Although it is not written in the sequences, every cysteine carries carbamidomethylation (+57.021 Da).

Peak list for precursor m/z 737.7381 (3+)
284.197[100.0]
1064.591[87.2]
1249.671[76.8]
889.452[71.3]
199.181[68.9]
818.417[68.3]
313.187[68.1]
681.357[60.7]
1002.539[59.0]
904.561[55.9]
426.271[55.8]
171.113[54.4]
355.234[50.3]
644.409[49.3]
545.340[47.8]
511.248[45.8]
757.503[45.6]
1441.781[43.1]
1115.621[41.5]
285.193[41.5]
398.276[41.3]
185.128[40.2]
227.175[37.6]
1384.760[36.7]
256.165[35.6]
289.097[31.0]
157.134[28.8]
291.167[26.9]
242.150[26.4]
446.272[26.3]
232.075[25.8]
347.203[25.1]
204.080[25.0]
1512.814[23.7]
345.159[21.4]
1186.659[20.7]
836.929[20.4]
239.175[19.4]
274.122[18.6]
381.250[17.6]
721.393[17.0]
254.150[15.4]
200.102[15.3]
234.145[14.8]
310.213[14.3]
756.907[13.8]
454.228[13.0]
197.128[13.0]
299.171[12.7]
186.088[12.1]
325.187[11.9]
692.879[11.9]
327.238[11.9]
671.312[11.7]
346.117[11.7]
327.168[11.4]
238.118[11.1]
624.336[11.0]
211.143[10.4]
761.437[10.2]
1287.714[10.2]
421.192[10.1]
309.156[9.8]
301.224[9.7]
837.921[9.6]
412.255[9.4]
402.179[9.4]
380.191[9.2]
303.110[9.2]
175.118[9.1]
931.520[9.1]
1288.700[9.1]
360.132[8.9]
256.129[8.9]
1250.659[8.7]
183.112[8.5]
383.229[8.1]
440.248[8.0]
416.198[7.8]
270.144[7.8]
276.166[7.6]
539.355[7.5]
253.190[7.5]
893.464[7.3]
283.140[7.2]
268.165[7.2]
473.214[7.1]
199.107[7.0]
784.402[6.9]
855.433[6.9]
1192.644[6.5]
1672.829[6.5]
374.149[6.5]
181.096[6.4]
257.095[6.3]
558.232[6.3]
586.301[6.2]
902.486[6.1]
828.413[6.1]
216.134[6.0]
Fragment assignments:
171.113 b(2)
216.134 y(2)-H2O
234.145 y(2)
256.129 y(5)++
256.165 int IAA
270.144 int PTA
284.197 b(3)
289.097 int CAG
291.167 y(3)
327.168 int AGPT
327.238 a(4)
345.159 int AIC
355.234 b(4)
383.229 int PTAL
398.276 a(5)
402.179 int ICAG
416.198 int AAIC
426.271 b(5)
454.228 y(4)
511.248 y(5)
539.355 b(6)
624.336 y(6)
681.357 y(7)
692.879 y(14)++
721.393 y(15)++
756.907 y(16)++
818.417 y(8)
828.413 y(17)-NH3++
836.929 y(17)++
889.452 y(9)
893.464 y(18)++
1002.539 y(10)
1115.621 y(11)
1186.659 y(12)
1287.714 y(13)
1384.760 y(14)
1441.781 y(15)
1512.814 y(16)
1672.829 y(17)
Sequence: GLIAAICAGPTALLAHGIGYGSK (secure)
Modified residues: only the fixed ones
Formula: C99H163N27O28S
Monoisotopic mass: 2210.1882 Da
Explained intensity: 48%
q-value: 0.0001
Observed mass: 2210.192 Da
Likely also present: LLGQCFLVVVATR, charge 2, m/z 738.42; its peaks: y(1) 175.118, b(2) 227.175, y(2) 276.166, y(3) 347.203, b(4) 412.255, y(4) 446.272, y(5) 545.340, y(6) 644.409, y(8) 904.561, y(9) 1064.591, y(10) 1192.644, y(11) 1249.671

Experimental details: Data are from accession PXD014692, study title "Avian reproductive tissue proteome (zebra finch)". Sample species: Taeniopygia guttata. The sample: run type: fraction series; extract: RIPA buffer protein extract, SDS-PAGE in-gel tryptic digest. Proteins were subjected to digestion with trypsin. Data were collected with HCD fragmentation on Q Exactive.